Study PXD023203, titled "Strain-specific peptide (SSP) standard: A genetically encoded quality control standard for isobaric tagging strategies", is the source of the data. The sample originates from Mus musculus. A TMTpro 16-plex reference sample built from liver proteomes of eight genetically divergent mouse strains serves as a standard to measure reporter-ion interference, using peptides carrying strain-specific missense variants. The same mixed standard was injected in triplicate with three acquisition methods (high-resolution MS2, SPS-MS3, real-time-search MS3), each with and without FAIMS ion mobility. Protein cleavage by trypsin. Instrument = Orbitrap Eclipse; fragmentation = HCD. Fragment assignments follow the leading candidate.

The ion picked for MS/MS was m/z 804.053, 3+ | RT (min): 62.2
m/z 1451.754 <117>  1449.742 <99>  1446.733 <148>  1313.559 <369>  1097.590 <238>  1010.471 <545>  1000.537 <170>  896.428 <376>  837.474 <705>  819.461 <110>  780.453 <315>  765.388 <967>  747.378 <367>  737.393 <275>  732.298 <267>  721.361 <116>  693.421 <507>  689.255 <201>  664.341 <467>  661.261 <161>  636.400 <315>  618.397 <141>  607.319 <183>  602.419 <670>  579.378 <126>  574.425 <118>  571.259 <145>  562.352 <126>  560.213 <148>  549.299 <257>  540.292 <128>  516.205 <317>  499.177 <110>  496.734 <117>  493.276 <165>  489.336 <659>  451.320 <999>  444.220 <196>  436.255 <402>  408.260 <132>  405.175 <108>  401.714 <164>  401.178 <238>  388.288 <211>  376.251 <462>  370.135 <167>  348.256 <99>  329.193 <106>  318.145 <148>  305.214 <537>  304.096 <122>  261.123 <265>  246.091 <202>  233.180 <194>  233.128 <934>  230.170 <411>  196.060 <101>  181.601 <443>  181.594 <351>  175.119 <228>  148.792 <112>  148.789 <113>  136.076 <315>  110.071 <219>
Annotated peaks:
| m/z | ion |
|---|---|
| 451.320 | y1 |
| 579.378 | y2 |
| 636.400 | y3 |
| 693.421 | y4 |
| 780.453 | y5 |
| 837.474 | y6 |
| 1000.537 | y7 |
| 1097.590 | y8 |
| 549.299 | y8++ |
| 436.255 | b1 |
| 493.276 | b2 |
| 607.319 | b4 |
| 664.341 | b5 |
| 765.388 | b6 |
| 896.428 | b7 |
| 1010.471 | b8 |
| 1313.559 | b11 |
| 562.352 | y2-NH3 |
| 819.461 | y6-H2O |
| 540.292 | y8-H2O++ |
| 747.378 | b6-H2O |
| 408.260 | a1 |
| 737.393 | a6 |
| 233.128 | internal PY-CO |
| 246.091 | internal MN |
| 261.123 | internal PY |
| 304.096 | internal MGD |
| 318.145 | internal PYG |
| 405.175 | internal PYGS |
| 136.076 | immonium Y |
| 305.214 | whole tag |
Top hit: [TMTpro]-MGGGGTMNMGDPYGSGGQK[TMTpro] (prob. 99%)
Mods: a TMTpro tag on the N-terminus and a TMTpro tag on K19
Theoretical neutral mass: 2409.1372 Da
Explained intensity: 60%
Backbone bonds with an ion: 15 of 18
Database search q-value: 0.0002